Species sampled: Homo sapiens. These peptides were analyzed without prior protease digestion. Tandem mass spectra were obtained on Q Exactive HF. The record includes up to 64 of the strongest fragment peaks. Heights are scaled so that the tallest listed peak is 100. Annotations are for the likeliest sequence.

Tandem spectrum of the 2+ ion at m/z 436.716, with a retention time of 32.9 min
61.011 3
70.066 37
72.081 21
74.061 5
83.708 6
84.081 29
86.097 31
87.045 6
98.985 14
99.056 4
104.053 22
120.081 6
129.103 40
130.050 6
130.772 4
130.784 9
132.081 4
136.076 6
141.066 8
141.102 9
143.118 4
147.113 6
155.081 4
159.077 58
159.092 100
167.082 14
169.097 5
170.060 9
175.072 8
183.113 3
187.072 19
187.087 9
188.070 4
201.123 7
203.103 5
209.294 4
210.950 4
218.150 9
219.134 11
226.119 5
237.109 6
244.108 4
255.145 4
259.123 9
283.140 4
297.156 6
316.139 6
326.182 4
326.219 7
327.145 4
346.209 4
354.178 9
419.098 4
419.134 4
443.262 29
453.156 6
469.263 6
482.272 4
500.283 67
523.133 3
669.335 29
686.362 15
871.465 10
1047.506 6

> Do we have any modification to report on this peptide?
No reportable modification.

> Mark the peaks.
* 147.113 = y1 +K
* 218.150 = y2 +A
* 346.209 = y4 +GA
* 443.262 = y5 +P
* 500.283 = y6 +G
* 686.362 = y7 +W
* 187.072 = b2 +DA
* 129.103 = y1-H2O
* 201.123 = y2-NH3
* 669.335 = y7-NH3
* 159.077 = a2
* 155.081 = int GP
* 226.119 = int PGA
* 244.108 = int WG
* 283.140 = int GPGA
* 297.156 = int PGAA
* 70.066 = immonium P
* 84.081 = immonium K-NH3
* 159.092 = immonium W

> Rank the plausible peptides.
DAWGPGAAK (0.99)